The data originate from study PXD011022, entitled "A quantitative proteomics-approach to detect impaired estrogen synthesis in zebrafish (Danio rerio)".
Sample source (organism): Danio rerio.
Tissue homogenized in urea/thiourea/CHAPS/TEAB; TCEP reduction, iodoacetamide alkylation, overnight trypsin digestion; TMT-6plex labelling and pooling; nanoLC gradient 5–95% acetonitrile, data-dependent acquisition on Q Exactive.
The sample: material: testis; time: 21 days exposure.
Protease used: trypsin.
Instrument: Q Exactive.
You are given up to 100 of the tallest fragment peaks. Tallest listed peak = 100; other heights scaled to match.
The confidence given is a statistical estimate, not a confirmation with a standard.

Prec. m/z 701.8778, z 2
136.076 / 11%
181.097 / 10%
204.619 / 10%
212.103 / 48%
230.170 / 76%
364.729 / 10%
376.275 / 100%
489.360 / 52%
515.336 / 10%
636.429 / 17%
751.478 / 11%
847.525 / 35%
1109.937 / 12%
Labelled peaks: internal PN at 212.103, intact tag at 230.170, y1+ at 376.275, y2+ at 489.360, y3+ at 636.429, y5+ at 847.525
Candidate: [Acetyl]-GLNNDPNFIK[TMT6plex] (fairly high, 90%)
PTMs: acetylation on the N-terminus and a TMT 6/10/11-plex tag on K10
Chemical formula: C60[13C]4H100N15[15N]O19
Calculated mass: 1401.7455 Da
Precursor error: -3.2 ppm
Backbone bonds with an ion: 4 of 9
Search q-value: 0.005
Protein: Glucose-6-phosphate isomerase (gpia, A0A8M1PDD1)
Position in protein: 2-11
Taxon: Danio rerio
Order not fixed by the main ion series: G1-D5, P6-N7